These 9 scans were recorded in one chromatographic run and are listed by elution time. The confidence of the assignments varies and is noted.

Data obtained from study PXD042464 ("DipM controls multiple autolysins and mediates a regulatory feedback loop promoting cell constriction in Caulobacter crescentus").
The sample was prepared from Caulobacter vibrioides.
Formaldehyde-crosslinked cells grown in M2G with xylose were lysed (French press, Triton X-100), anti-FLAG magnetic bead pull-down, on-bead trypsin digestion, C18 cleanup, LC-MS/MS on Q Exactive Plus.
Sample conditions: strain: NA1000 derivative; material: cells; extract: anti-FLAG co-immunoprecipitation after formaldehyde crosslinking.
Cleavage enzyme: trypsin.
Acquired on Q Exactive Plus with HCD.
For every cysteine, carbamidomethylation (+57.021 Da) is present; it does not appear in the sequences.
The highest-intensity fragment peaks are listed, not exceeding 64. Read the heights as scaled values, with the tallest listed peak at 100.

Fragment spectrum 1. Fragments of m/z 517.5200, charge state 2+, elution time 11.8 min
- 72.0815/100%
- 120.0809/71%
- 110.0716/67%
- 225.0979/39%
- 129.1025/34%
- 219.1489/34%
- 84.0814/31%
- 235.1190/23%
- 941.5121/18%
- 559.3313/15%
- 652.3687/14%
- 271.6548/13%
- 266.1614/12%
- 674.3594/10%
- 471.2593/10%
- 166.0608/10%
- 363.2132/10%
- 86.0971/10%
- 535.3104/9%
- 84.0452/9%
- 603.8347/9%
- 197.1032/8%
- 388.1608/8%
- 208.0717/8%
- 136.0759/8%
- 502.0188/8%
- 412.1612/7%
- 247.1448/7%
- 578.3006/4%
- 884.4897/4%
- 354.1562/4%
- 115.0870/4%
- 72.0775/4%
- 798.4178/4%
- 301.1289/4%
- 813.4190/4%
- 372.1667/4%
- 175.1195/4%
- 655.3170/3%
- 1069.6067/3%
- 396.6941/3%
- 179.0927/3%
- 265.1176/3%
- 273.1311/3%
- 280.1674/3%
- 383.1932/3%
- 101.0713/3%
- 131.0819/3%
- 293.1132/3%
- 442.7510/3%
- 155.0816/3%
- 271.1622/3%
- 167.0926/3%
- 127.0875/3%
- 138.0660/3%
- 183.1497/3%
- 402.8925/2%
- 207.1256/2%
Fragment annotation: none made
Peptide call: no peptide assigned

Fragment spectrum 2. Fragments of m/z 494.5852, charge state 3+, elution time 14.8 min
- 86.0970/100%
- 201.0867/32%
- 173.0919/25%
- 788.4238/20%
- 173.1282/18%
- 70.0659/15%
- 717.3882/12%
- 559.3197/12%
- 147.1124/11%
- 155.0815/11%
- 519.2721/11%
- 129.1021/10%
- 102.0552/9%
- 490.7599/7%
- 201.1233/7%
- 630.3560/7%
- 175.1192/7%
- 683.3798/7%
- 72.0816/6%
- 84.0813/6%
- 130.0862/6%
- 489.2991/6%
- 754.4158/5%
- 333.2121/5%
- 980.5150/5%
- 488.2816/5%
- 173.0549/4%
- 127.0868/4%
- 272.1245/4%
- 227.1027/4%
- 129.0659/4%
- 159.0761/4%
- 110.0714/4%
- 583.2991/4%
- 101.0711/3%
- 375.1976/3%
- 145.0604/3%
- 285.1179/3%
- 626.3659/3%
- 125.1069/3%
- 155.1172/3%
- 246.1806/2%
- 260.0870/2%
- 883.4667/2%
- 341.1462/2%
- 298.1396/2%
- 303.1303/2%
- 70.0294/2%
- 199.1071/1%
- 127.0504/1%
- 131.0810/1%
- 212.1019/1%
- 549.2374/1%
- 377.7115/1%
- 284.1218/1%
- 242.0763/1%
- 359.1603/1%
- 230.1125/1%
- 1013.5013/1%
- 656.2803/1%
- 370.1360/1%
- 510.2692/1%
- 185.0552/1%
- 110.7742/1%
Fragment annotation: none made
Peptide call: no confident match
A peptide near this m/z would explain some peaks: AEASAALAER (2+), giving y1 175.1192, b2 201.0867, b3 272.1245, y3 375.1976, y4 488.2816, y5 559.3197, y6 630.3560, y7 717.3882, y8 788.4238

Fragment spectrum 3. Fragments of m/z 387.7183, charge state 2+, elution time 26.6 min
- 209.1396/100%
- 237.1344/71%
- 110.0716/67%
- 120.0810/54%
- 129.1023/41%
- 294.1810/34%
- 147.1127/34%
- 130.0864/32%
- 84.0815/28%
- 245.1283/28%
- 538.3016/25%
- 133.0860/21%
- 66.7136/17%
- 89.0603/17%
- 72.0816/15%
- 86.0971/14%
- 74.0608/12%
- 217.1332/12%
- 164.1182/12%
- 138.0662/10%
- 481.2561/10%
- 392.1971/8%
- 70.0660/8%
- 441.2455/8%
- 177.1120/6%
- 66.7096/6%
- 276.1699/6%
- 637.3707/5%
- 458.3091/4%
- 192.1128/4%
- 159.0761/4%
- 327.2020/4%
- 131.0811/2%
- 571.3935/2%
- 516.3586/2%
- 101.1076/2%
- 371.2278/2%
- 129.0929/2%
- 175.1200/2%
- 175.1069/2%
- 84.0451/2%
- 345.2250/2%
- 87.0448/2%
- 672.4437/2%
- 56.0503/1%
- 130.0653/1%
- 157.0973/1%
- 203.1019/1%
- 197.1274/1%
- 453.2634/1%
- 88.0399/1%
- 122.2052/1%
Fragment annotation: none made
Peptide call: unknown

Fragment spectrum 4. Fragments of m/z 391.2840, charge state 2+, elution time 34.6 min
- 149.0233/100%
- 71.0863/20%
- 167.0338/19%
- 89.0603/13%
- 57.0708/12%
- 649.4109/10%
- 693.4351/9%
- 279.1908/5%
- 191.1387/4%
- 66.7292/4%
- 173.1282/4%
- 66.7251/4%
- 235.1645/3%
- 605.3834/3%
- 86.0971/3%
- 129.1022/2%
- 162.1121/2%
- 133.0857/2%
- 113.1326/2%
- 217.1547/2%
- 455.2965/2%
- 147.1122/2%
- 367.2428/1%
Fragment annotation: none made
Peptide call: none found

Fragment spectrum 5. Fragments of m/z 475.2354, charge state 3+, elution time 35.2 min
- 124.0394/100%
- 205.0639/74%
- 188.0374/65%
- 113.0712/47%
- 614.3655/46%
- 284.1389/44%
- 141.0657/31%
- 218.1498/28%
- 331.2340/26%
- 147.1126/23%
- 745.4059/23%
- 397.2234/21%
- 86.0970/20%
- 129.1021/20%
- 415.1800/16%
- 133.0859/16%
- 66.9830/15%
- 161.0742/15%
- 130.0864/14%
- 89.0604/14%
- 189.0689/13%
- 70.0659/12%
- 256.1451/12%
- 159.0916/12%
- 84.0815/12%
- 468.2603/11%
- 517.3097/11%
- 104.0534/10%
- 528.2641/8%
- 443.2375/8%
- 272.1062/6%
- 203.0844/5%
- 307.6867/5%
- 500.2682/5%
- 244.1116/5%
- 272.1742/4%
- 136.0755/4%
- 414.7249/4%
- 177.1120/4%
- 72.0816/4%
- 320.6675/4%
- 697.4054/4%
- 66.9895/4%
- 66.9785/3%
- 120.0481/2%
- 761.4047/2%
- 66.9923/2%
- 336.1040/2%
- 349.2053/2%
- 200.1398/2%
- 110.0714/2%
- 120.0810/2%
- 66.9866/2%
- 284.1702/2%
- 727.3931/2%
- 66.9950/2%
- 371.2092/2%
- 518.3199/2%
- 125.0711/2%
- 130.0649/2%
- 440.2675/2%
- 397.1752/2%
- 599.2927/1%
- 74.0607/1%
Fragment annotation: none made
Peptide call: no confident match
A peptide near this m/z would explain some peaks: GMM[Oxidation]PWIAK (2+), giving y1 147.1126, b2 189.0689, y2 218.1498, y3 331.2340, b3 336.1040, y4 517.3097, y5 614.3655, y6 761.4047

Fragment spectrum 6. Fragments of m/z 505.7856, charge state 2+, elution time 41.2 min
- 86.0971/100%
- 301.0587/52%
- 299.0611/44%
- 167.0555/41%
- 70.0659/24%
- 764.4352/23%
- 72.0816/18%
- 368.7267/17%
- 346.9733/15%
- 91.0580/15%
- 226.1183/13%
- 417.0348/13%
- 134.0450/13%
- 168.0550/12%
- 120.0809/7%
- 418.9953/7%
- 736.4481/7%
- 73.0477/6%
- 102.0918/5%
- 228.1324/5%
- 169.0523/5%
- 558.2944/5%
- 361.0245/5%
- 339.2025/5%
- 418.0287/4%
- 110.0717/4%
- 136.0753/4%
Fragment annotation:
y5	558.2944
P immonium	70.0659
V immonium	72.0816
L/I immonium	86.0971
Peptide call: [Acetyl]-TVIPPSAQR
Conf.: 30%

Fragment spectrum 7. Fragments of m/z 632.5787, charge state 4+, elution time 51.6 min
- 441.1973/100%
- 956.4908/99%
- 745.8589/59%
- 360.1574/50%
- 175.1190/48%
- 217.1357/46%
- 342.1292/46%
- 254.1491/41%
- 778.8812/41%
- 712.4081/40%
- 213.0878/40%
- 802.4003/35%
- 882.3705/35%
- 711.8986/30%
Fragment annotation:
y1 +R	175.1190
y8	956.4908
y13++	745.8589
y14++ +L	802.4003
b3-H2O	254.1491
PDE internal	342.1292
DPF internal	360.1574
VPDE internal	441.1973
Peptide call: ATVPDEVIVLPAHNDPFEGLHTR
Conf.: 60%

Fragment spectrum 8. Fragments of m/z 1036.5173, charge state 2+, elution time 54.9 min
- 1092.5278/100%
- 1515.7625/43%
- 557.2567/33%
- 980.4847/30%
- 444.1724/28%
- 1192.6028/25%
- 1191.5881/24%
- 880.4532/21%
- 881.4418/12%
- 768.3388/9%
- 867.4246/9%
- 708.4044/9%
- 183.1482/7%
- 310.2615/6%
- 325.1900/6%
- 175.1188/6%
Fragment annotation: none made
Peptide call: not identified

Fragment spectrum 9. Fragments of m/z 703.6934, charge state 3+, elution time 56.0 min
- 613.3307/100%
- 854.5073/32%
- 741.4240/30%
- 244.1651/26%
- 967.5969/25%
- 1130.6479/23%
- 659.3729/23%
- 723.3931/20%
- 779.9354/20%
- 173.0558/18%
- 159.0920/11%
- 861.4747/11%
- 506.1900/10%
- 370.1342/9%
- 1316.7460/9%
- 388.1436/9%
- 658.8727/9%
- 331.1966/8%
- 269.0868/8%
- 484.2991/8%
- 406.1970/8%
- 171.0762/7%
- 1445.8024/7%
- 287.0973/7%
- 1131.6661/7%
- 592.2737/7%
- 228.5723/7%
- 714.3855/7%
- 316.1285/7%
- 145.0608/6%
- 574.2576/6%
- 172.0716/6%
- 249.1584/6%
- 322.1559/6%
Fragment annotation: none made
Peptide call: no reliable match